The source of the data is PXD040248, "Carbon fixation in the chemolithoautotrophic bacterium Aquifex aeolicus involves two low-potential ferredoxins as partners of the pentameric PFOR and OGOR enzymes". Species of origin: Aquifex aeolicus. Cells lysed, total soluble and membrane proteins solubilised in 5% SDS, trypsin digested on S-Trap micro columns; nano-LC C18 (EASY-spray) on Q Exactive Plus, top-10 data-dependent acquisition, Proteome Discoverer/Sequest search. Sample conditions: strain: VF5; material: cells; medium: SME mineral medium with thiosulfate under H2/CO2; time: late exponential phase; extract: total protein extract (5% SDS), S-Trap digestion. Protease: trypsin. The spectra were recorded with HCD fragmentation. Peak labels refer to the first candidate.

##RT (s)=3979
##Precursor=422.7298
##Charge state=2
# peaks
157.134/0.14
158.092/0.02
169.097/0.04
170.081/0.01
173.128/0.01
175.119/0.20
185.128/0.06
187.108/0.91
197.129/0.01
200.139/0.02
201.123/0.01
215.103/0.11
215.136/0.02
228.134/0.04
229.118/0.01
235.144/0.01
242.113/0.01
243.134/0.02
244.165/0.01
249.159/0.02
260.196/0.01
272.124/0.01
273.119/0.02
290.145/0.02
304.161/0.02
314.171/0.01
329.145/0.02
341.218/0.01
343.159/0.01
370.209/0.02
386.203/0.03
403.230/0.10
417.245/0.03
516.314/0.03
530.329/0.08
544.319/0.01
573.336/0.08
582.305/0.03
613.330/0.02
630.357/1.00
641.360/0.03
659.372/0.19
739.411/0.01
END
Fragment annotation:
158.092  y1-NH3
175.119  y1
187.108  a2
201.123  internal LD-CO
215.103  b2
228.134  internal GGI
229.118  internal LD
272.124  b3
273.119  y2-NH3
290.145  y2
329.145  b4
341.218  internal GGIL
386.203  y3-NH3
403.230  y3
516.314  y4
573.336  y5
613.330  y6-NH3
630.357  y6
Shortlist: {"DVGGILDR": "99%"}
Modified residues: none
Elemental formula: C35H61N11O13
Intensity explained: 76%
Cleavages seen: 6 of 7
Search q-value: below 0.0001
From protein: ATP-dependent 6-phosphofructokinase (pfkA, O67605)
Position in protein: 55-62
Species: Aquifex aeolicus
Neutral mass: 843.445 Da